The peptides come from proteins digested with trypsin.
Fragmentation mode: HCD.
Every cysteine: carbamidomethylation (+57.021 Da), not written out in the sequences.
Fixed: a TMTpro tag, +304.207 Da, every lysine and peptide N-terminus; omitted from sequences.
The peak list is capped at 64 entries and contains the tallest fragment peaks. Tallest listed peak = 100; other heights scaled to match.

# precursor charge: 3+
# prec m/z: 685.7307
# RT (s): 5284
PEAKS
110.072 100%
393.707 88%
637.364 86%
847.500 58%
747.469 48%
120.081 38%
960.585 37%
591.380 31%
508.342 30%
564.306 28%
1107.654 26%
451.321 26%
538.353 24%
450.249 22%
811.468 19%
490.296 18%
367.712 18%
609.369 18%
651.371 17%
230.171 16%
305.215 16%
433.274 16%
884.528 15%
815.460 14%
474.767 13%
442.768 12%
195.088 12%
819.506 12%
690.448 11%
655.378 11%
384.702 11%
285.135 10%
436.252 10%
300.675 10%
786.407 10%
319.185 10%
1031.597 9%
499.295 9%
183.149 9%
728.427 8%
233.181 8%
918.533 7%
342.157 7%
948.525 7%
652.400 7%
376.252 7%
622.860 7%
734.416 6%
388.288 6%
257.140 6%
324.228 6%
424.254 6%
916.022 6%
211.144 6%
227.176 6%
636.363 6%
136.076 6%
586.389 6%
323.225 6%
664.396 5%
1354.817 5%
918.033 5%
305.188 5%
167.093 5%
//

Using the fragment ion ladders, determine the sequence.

Precursor m/z 685.7307 at 3+ works out to 2054.170 Da neutral mass.

y series, read from the C-terminus, starting from water plus a proton (19.018):
y1 451.321: +432.303 = K(+304.21)
y2 508.342: +57.021 = G
y3 655.378: +147.036 = M(+15.99)
y? 811.468: +156.090 = a mass that would fit R, or G + V
y? 948.525: +137.057 = H
MH+ - last y ion: 1106.65 = a stretch that the mass alone does not identify

Beginning at a proton (1.007), read the b ions from the N-terminus:
b1 433.274: +432.267 = Q with the terminal +304.21
b2 490.296: +57.022 = G
b3 637.364: +147.068 = F
b4 734.416: +97.052 = P
b5 847.500: +113.084 = L/I
b6 960.585: +113.085 = L/I
b7 1107.654: +147.069 = F

Combined: QGFPLLFH[gap 156.090]M(ox)GK. These steps give only the mass of each gap. L is written for L/I.

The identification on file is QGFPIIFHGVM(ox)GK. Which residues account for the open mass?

Gap 156.090 -> GV (156.090)
Whole peptide: calculated 2054.163 Da, measured 2054.170.

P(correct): 0.99
Assigned peaks: H immonium at 110.07; F immonium at 120.08; HG-CO internal at 167.09; PI-CO internal at 183.15; HG internal at 195.09; PI internal at 211.14; II internal at 227.18; FH-CO internal at 257.14; FH internal at 285.14; cleaved tag at 305.22; PII internal at 324.23; FHG internal at 342.16; b(1) at 433.27; y(6)-CH4SO 2+ at 442.77; y(1) at 451.32; y(6) 2+ at 474.77; b(2) at 490.30; y(2) at 508.34; y(3)-CH4SO at 591.38; a(3) at 609.37; b(8) 2+ at 622.86; b(3) at 637.36; b(9) 2+ at 651.37; y(3) at 655.38; parent-CH4SO 3+ at 664.40; y(4)-CH4SO at 690.45; b(4) at 734.42; y(5)-CH4SO at 747.47; y(5) at 811.47; a(5) at 819.51; b(5) at 847.50; y(6)-CH4SO at 884.53; y(6) at 948.53; b(6) at 960.59; y(7)-CH4SO at 1031.60; b(7) at 1107.65; y(10)-CH4SO at 1354.82